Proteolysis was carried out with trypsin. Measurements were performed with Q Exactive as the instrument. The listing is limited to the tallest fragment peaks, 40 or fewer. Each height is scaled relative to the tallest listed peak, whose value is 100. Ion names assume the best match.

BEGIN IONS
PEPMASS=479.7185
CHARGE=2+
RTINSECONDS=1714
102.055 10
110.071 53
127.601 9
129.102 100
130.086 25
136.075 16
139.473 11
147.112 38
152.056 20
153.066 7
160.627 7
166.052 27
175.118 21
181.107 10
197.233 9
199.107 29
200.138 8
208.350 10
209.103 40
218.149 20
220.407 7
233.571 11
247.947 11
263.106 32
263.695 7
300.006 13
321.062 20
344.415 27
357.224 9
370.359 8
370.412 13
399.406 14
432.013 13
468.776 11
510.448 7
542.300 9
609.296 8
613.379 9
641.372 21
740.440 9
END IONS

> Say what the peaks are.
mz,ion
166.052,y1 +M[+15.9949]
263.106,y2 +P
209.103,b2 +HA
609.296,b6
199.107,y2-CH4SO
181.107,a2
102.055,imm E
110.071,imm H

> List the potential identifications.
  HAVTEASPM[+15.9949] (prob. 98%)

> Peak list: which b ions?
b2 and b6.

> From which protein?
Small ribosomal subunit protein bS6 (rpsF, P0A4D1, Escherichia coli), residues 94 to 102.

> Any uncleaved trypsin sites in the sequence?
There are none.